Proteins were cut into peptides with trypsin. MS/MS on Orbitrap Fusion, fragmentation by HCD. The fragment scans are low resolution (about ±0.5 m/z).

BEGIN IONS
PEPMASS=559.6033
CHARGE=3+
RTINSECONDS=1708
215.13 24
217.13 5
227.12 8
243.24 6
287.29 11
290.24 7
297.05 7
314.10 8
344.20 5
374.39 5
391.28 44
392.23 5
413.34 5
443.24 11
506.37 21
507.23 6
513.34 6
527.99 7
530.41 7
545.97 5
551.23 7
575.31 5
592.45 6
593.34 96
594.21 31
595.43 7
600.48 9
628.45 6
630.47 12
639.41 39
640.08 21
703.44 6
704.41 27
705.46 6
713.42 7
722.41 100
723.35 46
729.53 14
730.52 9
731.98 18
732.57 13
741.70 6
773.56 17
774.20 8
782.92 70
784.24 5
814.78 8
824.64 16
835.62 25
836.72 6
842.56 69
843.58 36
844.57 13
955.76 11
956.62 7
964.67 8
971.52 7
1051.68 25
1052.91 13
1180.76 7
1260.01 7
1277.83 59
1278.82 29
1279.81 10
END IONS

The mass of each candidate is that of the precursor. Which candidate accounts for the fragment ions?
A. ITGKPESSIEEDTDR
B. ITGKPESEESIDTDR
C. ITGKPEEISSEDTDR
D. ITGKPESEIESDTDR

D. b and y ions with a match: 13 for A, 16 for B, 13 for C and 19 for D.

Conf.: 99%
Annotation: y2+ = 290.24, y3+ = 391.28, y4+ = 506.37, y5+ = 593.34, y6+ = 722.41, y7+ = 835.62, y8+ = 964.67, y9+ = 1051.68, y10+ = 1180.76, y11+ = 1277.83, y11++ = 639.41, y12++ = 703.44, y13++ = 731.98, b2+ = 215.13, b7+ = 713.42, b8+ = 842.56, b9+ = 955.76, y5-H2O+ = 575.31, y6-H2O+ = 704.41, y11-H2O++ = 630.47, y14-H2O++ = 773.56, y3+ isotope = 392.23, y4+ isotope = 507.23, y5+ isotope = 594.21, y6+ isotope = 723.35, y7+ isotope = 836.72, b8+ isotope = 843.58, b9+ isotope = 956.62, y11+ isotope = 1278.82